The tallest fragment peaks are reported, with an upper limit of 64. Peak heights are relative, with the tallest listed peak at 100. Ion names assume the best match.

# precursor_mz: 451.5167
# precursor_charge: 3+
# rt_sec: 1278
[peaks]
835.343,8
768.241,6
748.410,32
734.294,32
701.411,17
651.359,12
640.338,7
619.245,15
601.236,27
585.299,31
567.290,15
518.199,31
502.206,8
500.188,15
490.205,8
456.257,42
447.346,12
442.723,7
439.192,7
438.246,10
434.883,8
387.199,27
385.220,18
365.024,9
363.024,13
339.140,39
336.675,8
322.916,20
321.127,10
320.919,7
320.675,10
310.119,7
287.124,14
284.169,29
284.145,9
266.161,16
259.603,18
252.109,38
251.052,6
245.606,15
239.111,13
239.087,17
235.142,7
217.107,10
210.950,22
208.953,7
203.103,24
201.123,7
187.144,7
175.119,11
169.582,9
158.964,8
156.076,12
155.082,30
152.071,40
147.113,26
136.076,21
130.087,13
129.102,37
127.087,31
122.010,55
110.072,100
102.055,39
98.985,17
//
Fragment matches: none
Candidate: no confident match

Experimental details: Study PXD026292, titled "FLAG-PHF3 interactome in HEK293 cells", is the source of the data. Sample source (organism): Homo sapiens. Conditions of this sample: strain: HEK293T; material: cells (anti-FLAG immunoprecipitate); time: 48 h after transfection. Proteins were subjected to digestion with trypsin. Instrument: Q Exactive, HCD.